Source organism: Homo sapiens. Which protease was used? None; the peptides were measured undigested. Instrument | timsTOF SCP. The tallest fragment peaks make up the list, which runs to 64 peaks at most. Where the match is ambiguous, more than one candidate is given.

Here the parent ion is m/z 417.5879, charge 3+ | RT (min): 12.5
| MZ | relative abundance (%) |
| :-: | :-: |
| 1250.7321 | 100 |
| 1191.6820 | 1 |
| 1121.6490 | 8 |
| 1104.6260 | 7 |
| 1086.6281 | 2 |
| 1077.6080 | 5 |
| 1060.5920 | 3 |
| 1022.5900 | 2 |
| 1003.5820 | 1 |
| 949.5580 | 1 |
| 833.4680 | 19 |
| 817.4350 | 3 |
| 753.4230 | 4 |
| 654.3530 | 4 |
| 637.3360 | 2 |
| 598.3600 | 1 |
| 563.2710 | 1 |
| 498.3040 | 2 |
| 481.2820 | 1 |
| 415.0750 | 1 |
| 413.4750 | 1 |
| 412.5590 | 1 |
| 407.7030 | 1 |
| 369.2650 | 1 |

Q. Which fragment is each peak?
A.
654.3530,y5
753.4230,y6
369.2650,b3
498.3040,b4
1003.5820,b8
1104.6260,b9
637.3360,y5-NH3
1077.6080,y9-NH3
481.2820,b4-NH3
1086.6281,b9-H2O
1250.7321,parent

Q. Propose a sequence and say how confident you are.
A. RLVEVYRSTK
P(correct): 0.90
Close rivals: nothing close

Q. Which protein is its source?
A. E3 SUMO-protein ligase RanBP2 (RANBP2, P49792), residues 170 to 179.

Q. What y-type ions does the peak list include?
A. y5 and y6.

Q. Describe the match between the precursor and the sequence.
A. Taking 417.5787 as the calculated m/z, the error equals +22.0 ppm.

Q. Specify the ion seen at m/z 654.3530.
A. The peak at m/z 654.3530 comes from y5, that is, the last 5 residues (YRSTK), charge 1+.